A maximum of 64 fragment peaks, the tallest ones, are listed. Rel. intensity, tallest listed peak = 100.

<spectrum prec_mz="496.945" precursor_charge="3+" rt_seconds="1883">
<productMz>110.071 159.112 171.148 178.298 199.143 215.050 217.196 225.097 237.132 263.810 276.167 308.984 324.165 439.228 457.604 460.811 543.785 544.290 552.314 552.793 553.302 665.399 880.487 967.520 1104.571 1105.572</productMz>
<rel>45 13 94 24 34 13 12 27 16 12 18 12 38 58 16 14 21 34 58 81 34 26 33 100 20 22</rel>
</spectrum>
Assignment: VVSVHSSQLIYTR
Assignment confidence: 0.99
Other possibilities: none found
Modified residues: none
Calculated monoisotopic mass: 1487.8096 Da
Explained intensity: 77%
Backbone bonds with an ion: 8 of 12
Precursor neutral mass: 1487.813 Da
Order not shown by the fragments: S3-V4, S7-Q8, T12-R13
Marked peaks: y8 at 967.520; a2 at 171.148; y9++ at 552.793; y3 at 439.228; y4 at 552.314; immonium H at 110.071; SVH internal at 324.165; b2 at 199.143; y7 at 880.487; HS internal at 225.097; y5 at 665.399; y9 isotope at 1105.572; y9-H2O++ at 543.785; y9 at 1104.571; y2 at 276.167

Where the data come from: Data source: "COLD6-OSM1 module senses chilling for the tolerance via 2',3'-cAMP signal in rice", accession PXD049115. The specimen is from Oryza sativa. Sample details: material: seedling; genotype: COLD6ind-GFP transgenic; treatment: chilling 4 °C; time: 1 h chilling, three-leaf stage; extract: anti-GFP co-immunoprecipitation. The digestion used trypsin. Mass spectrometer: Orbitrap Fusion Lumos. Fragmentation method: HCD.